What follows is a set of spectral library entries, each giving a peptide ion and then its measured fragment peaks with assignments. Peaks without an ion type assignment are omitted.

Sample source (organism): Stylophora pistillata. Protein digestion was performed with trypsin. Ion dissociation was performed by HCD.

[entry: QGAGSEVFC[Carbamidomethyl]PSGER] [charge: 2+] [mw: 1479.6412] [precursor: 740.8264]
|m/z|I(rel)|Annotation|
|:---|:---|:---|
|1295.567|19|y12|
|1224.531|29|y11|
|1167.506|14|y10|
|1080.479|23|y9|
|951.435|48|y8|
|852.365|84|y7|
|759.336|4|b8-NH3|
|731.822|100|parent-H2O++|
|705.297|49|y6|
|612.263|11|b7-NH3|
|611.274|6|b7-H2O|
|545.267|59|y5|
|528.239|5|y5-NH3|
|513.196|7|b6-NH3|
|512.210|6|b6-H2O|
|384.149|9|b5-NH3|
|297.118|17|b4-NH3|
|296.134|5|b4-H2O|
|257.123|13|b3|
|240.097|14|b3-NH3|
|217.081|3|int(SE)|
|216.097|5|int(AGS)|
|199.071|16|int(SE-H2O)|
|187.071|2|int(GE)|
|186.087|19|b2|
|175.119|16|y1|
|169.060|7|b2-NH3|
|168.077|6|b2-H2O|
|158.092|4|a2|
|129.066|6|int(GA)|
|120.081|4|imm(F)|
Certainty: firm, 99%

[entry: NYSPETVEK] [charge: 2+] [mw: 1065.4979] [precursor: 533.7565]
|m/z|I(rel)|Annotation|
|:---|:---|:---|
|789.398|89|y7|
|771.381|4|y7-H2O|
|702.367|78|y6|
|605.314|8|y5|
|587.300|3|y5-H2O|
|556.258|4|int(PETVE)|
|476.271|20|y4|
|415.183|3|int(SPET)|
|375.224|5|y3|
|365.146|8|b3|
|351.688|20|y6++|
|348.121|4|b3-NH3|
|328.150|5|int(PET)|
|278.113|40|b2|
|276.155|10|y2|
|261.087|27|b2-NH3|
|258.144|4|y2-H2O|
|250.118|100|a2|
|227.102|5|int(PE)|
|201.123|3|int(TV)|
|185.092|3|int(SP)|
|147.113|12|y1|
|136.076|49|imm(Y)|
|130.086|7|y1-NH3|
|129.102|38|y1-H2O|
Certainty: firm, 99%

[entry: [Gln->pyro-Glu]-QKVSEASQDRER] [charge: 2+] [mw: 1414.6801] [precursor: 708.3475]
|m/z|I(rel)|Annotation|
|:---|:---|:---|
|1241.581|16|b11|
|1224.557|2|b11-NH3|
|1159.547|3|y10-NH3|
|1060.464|10|y9-NH3|
|973.440|5|y8-NH3|
|956.436|20|b9|
|861.417|7|y7|
|844.390|6|y7-NH3|
|843.411|2|y7-H2O|
|790.377|2|y6|
|773.351|7|y6-NH3|
|699.845|100|parent-NH3++|
|699.343|43|parent-H2O++|
|686.329|5|y5-NH3|
|588.777|2|y10++|
|555.273|3|b5|
|539.250|6|y9++|
|537.264|2|b5-H2O|
|460.263|30|y3|
|443.238|6|y3-NH3|
|442.251|2|y3-H2O|
|431.214|18|y7++|
|339.203|10|b3|
|321.191|7|b3-H2O|
|304.161|8|y2|
|286.151|5|y2-H2O|
|240.134|16|b2|
|222.124|2|b2-H2O|
|201.087|5|int(EA)|
|183.076|5|int(EA-H2O)|
|175.119|32|y1|
|173.092|4|int(EA-CO)|
|129.113|3|imm(R)|
Certainty: firm, 99%